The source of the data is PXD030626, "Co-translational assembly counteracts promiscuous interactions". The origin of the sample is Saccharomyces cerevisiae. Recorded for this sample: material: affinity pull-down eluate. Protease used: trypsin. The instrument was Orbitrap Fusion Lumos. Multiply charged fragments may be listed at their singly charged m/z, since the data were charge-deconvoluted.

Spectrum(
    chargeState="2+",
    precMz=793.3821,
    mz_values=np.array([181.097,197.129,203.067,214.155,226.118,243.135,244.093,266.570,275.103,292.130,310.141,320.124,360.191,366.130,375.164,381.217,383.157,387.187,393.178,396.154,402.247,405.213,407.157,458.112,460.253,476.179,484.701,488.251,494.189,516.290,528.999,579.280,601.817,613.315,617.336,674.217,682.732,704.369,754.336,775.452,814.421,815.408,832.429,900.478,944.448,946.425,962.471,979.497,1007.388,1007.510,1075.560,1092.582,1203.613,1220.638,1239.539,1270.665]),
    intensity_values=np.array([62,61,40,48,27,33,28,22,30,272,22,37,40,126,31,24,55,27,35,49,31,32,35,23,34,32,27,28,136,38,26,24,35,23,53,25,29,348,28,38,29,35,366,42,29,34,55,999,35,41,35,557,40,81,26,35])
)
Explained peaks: y_3 +NIR 402.247 | y_4 +N 516.290 | y_5 +T 617.336 | y_6 +S 704.369 | y_7 +Q 832.429 | y_8 +F 979.497 | y_9 +I 1092.582 | y_10 +Q 1220.638 | b_2 +SD 203.067 | b_3 +Y 366.130 | b_4 +Q 494.189 | b_6 +IF 754.336 | y_7-H2O 814.421 | y_7-NH3 815.408 | y_8-NH3 962.471 | y_9-NH3 1075.560 | y_10-NH3 1203.613 | y_10-H2O^2+ 601.817 | b_4-H2O 476.179 | int YQ 292.130 | int YQI 405.213 | int DYQ 407.157
Ranking:
#1 SDYQIFQSTNNIR	secure, 99%
PTMs: none
Monoisotopic mass: 1584.7532 Da
Precursor mass error: -2.3 ppm
Intensity explained: 75%
Bonds covered: 9 of 12
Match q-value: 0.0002
Species: Saccharomyces cerevisiae
Neutral mass: 1584.750 Da